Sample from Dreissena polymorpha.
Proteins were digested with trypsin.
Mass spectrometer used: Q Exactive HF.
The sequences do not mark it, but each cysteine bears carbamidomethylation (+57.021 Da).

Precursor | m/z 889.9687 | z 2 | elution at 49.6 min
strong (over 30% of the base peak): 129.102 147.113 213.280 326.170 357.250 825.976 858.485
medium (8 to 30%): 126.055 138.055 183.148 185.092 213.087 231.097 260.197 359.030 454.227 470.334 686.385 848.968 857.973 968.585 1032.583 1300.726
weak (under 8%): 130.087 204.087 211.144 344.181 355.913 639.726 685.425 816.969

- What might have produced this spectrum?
    ETLAGM[Oxidation]KSM[Oxidation]ITNLPLK | 0.90

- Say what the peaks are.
  129.102: y1-H2O, 130.087: y1-NH3, 147.113: y1, 183.148: int LP-CO, 211.144: int LP, 213.087: b2-H2O, 231.097: b2, 260.197: y2, 326.170: b3-H2O, 344.181: b3, 357.250: y3, 454.227: b5-H2O, 470.334: y4, 685.425: y6, 857.973: parent-CH4SO++, 1032.583: y9, 1300.726: y12-CH4SO

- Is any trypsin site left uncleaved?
  Yes, 1: after K7.

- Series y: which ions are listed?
  y1, y2, y3, y4, y6 and y9.

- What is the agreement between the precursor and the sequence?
  The theoretical value, m/z 889.9732, yields a relative error of -5.0 ppm.